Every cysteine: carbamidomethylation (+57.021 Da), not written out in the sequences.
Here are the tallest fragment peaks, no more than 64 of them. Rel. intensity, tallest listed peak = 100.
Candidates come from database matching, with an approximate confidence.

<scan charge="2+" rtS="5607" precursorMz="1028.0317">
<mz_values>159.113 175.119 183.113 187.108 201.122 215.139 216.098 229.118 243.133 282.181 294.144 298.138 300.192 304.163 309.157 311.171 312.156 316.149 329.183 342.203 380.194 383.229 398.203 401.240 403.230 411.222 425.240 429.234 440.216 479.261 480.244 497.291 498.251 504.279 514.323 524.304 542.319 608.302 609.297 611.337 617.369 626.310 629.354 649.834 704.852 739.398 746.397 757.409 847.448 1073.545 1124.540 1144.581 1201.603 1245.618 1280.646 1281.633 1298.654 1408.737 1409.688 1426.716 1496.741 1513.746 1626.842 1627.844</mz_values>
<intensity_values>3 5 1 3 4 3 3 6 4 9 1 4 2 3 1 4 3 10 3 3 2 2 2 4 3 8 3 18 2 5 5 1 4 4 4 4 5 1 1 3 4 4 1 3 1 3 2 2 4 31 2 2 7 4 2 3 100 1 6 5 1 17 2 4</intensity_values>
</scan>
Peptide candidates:
* LSVELSQPGAPETEITVER (prob. 0.99)
Modifications: none
Calculated monoisotopic mass: 2054.0532 Da
Share of listed intensity explained: 88%
Cleavages seen: 16 of 18
Protein match: Tyrosinase domain protein (SPO1405, Q5LTK9)
Position in protein: 460-478
Neutral mass: 2054.049 Da
What each peak is: 175.119 -> y1, 304.163 -> y2, 403.230 -> y3, 504.279 -> y4, 617.369 -> y5, 746.397 -> y6, 847.448 -> y7, 1073.545 -> y9, 1144.581 -> y10, 1201.603 -> y11, 1298.654 -> y12, 649.834 -> y12^2+, 1426.716 -> y13, 1513.746 -> y14, 1626.842 -> y15, 201.122 -> b2, 300.192 -> b3, 429.234 -> b4, 542.319 -> b5, 629.354 -> b6, 757.409 -> b7, 1280.646 -> y12-18, 1281.633 -> y12-17, 1409.688 -> y13-17, 704.852 -> y13-18^2+, 1496.741 -> y14-17, 183.113 -> b2-18, 282.181 -> b3-18, 411.222 -> b4-18, 524.304 -> b5-18, 611.337 -> b6-18, 739.398 -> b7-18, 401.240 -> a4, 514.323 -> a5, 159.113 -> SV-28 internal, 187.108 -> SV internal, 215.139 -> IT internal, 216.098 -> SQ internal, 229.118 -> VE internal, 243.133 -> EL internal, 298.138 -> APE internal, 311.171 -> LSQ-18 internal, 316.149 -> SVE internal, 329.183 -> LSQ internal, 342.203 -> VEL internal, 1627.844 -> y15 isotope

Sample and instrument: Organisms in this study: Alteromonas macleodii and Ruegeria pomeroyi DSS-3. Conditions of this sample: strain: DSS-3; material: cells; medium: acetate. Enzymatic digestion was performed using trypsin. Data acquired on Orbitrap Fusion.